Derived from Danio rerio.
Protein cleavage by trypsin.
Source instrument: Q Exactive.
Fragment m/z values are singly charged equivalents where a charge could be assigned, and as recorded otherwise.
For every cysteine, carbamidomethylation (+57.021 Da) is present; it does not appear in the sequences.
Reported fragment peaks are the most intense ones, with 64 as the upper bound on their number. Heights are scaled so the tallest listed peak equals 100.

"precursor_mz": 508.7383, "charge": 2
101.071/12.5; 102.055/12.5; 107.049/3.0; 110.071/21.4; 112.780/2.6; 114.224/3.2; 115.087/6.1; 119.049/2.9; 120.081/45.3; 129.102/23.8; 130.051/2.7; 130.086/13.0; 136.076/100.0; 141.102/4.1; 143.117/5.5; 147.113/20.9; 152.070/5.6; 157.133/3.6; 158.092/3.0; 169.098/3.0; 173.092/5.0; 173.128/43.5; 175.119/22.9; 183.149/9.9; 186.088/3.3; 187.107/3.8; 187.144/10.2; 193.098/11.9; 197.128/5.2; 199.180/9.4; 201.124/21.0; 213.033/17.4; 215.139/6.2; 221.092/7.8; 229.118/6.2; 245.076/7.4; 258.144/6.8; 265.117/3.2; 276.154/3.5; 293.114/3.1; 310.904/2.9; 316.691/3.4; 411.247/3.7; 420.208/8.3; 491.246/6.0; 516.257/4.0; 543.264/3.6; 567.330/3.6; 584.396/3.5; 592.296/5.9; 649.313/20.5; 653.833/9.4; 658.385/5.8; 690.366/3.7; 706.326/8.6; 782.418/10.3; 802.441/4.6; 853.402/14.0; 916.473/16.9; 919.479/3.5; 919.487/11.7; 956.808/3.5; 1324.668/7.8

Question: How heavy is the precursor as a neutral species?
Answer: 1015.462 Da, i.e. (m/z − 1.00728) × 2.

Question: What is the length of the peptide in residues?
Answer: Its length is 10 residues.

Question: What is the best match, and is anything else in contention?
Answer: YGFGTAGSEK, probability 99%

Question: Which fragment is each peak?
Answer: imm Y 136.076, imm F 120.081, y1-H2O+ 129.102, y1+ 147.113, y7+ 649.313, y9+ 853.402, y1-NH3+ 130.086, imm E 102.055, a2+ 193.098, y4+ 420.208, b2+ 221.092, y2-H2O+ 258.144, y5+ 491.246, y6+ 592.296, y2+ 276.154

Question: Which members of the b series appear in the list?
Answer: b2.

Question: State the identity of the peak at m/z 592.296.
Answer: The peak at m/z 592.296 comes from y6+, that is, the last 6 residues (TAGSEK), charge 1+.

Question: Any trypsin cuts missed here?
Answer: No, none.